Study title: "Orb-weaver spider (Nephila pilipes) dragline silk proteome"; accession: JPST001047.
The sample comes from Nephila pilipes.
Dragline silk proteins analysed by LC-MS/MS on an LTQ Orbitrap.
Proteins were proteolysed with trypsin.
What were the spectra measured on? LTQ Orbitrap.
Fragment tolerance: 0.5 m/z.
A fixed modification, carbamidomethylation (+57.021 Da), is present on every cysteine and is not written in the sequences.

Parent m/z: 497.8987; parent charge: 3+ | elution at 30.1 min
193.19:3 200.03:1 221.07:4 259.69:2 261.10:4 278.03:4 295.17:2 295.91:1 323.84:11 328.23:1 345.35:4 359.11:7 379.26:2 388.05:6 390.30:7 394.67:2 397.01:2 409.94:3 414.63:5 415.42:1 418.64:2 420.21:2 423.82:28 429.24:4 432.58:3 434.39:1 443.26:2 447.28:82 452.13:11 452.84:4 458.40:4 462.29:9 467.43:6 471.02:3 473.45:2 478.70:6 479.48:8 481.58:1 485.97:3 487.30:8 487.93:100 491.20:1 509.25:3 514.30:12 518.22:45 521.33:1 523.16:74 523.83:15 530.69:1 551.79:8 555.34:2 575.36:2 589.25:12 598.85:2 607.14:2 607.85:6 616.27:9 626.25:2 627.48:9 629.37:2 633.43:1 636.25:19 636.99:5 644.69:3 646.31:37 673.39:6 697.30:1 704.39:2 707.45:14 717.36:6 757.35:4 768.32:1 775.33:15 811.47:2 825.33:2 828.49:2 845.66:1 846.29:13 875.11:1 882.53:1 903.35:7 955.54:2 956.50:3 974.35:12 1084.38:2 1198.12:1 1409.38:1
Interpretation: KATSEEAERNWGN - 0.75; alternatively none of these - 0.25
Annotation:
775.33  y6
487.93  y8²⁺
717.36  b7
757.35  y6-H2O
479.48  y8-H2O²⁺
673.39  y12-H2O²⁺
323.84  b6²⁺ or y5²⁺
423.82  y7²⁺ or b8²⁺
646.31  y5 or b6
846.29  y7 or b8